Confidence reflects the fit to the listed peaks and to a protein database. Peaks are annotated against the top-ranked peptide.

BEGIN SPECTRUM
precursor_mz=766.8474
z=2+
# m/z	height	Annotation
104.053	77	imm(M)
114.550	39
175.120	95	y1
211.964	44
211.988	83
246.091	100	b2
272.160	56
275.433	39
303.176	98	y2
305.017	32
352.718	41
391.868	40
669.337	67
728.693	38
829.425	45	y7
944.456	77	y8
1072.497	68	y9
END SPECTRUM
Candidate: MNTNQDNGNQLQR (99%)
Mods: none; Bond coverage: 6 of 12; Order not fixed by the main ion series: M1-N2, T3-N4, N7-L11

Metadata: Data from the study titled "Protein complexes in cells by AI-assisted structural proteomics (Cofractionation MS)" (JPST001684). The specimen is from Bacillus subtilis subsp. subtilis str. 168. Sample conditions: strain: 168. For digestion, trypsin was used. Acquisition instrument: Q Exactive.